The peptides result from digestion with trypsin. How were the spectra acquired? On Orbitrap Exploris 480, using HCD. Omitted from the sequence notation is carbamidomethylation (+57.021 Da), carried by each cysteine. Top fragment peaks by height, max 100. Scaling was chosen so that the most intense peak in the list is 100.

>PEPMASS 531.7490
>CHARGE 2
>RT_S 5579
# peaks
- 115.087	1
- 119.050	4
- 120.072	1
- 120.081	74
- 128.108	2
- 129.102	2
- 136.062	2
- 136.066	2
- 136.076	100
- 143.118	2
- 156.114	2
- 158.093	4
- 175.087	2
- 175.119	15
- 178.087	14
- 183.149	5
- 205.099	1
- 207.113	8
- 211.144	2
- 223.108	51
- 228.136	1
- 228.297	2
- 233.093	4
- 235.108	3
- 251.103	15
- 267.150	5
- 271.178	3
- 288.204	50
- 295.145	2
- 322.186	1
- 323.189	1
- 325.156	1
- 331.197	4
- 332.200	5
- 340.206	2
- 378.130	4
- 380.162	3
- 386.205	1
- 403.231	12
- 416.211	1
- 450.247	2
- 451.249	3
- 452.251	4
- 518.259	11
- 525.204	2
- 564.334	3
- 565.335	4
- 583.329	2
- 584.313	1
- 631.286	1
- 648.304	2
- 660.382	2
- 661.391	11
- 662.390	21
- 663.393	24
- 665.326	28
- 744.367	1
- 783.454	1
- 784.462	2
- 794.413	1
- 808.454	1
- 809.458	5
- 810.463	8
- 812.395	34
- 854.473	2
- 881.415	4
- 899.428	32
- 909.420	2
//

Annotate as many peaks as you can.
120.081 = immonium F, 136.076 = immonium Y, 158.093 = y_1-NH3, 175.119 = y_1, 207.113 = internal SF-CO, 223.108 = a_2, 233.093 = b_2-H2O, 235.108 = internal SF, 251.103 = b_2, 267.150 = internal FF-CO, 271.178 = y_2-NH3, 288.204 = y_2, 295.145 = internal FF, 378.130 = internal FDD, 380.162 = b_3-H2O, 386.205 = y_3-NH3, 403.231 = y_3, 518.259 = y_4, 648.304 = y_5-NH3, 665.326 = y_5, 812.395 = y_6, 881.415 = y_7-H2O, 899.428 = y_7

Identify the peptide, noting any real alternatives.
YSFFDDLR (99%)

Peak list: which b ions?
b2.

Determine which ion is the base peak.
The peak at m/z 136.076 comes from immonium Y, that is, the immonium ion of tyrosine.

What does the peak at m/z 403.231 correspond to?
Ion: y_3. m/z: 403.231. Corresponds to the last 3 residues (DLR), charge 1+.